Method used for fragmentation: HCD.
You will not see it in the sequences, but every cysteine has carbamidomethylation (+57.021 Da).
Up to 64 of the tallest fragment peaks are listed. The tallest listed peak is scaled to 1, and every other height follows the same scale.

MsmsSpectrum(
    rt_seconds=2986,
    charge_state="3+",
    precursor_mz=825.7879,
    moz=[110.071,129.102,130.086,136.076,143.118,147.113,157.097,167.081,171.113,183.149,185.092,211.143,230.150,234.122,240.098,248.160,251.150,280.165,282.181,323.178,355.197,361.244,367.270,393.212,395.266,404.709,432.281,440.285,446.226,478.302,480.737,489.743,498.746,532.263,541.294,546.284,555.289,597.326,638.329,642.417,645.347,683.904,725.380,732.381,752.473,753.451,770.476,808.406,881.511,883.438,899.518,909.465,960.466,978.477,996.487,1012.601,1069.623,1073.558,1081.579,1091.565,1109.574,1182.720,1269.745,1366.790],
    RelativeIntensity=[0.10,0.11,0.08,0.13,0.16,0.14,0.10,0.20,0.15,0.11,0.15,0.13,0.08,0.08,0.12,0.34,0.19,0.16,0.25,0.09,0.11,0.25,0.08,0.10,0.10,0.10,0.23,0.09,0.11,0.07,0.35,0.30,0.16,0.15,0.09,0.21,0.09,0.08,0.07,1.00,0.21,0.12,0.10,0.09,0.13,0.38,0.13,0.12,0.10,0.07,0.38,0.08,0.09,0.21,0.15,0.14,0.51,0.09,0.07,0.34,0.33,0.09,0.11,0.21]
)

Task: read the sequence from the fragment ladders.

The precursor at m/z 825.7879, charge 3+, has a neutral mass of 2474.342 Da.

The y-ion series, read from the C-terminus, with a start of 19.018 (water plus a proton):
y1 147.113: +128.095 = K
y2 248.160: +101.047 = T
y3 361.244: +113.084 = L/I
y4 432.281: +71.037 = A
y6 642.417: +210.136 = a gap that fits L/I + P (order open)
y7 770.476: +128.059 = Q
y8 899.518: +129.042 = E
y9 1012.601: +113.083 = L/I
y10 1069.623: +57.022 = G
y11 1182.720: +113.097 = L/I
y12 1269.745: +87.025 = S
y13 1366.790: +97.045 = P
Step from the last y ion to MH+: 1108.56 = an unassigned stretch

For the b series, read from the N-terminus and start from a proton (1.007):
b2 251.150: +250.143 = a gap that fits H + L/I (order open)
b? 532.263: +281.113 = an unassigned stretch
b? 645.347: +113.084 = L/I
b? 808.406: +163.059 = Y
b? 909.465: +101.059 = T
b? 996.487: +87.022 = S
b? 1109.574: +113.087 = L/I

So far the sequence reads [250.143][281.113]LYTSLPSLGLEQ[210.136]ALTK, with masses in place of the unread parts. Mass does not tell L from I, so L stands for either.

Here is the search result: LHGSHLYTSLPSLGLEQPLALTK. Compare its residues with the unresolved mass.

250.143 = LH (calculated 250.143)
281.113 = GSH (calculated 281.112)
210.136 = PL (calculated 210.137)
Total: 2474.353 Da calculated, 2474.342 Da from the precursor.

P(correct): 99%
Annotation:
147.113  y1
248.160  y2
361.244  y3
432.281  y4
642.417  y6
770.476  y7
899.518  y8
1012.601  y9
1069.623  y10
1182.720  y11
1269.745  y12
1366.790  y13
683.904  y13^2
251.150  b2
532.263  b5
645.347  b6
323.178  b6^2
808.406  b7
404.709  b7^2
909.465  b8
996.487  b9
498.746  b9^2
1109.574  b10
555.289  b10^2
732.381  b14^2
129.102  y1-H2O
130.086  y1-NH3
230.150  y2-H2O
752.473  y7-H2O
753.451  y7-NH3
881.511  y8-H2O
446.226  b8-H2O^2
978.477  b9-H2O
489.743  b9-H2O^2
1091.565  b10-H2O
546.284  b10-H2O^2
638.329  b12-H2O^2
1081.579  a10
143.118  int LG-CO
157.097  int PS-CO
167.081  int PS-H2O
171.113  int LG
183.149  int LP-CO
185.092  int PS
211.143  int LP
282.181  int PLA
355.197  int PSLG
395.266  int PLAL
597.326  int PSLGLE
110.071  immonium H
136.076  immonium Y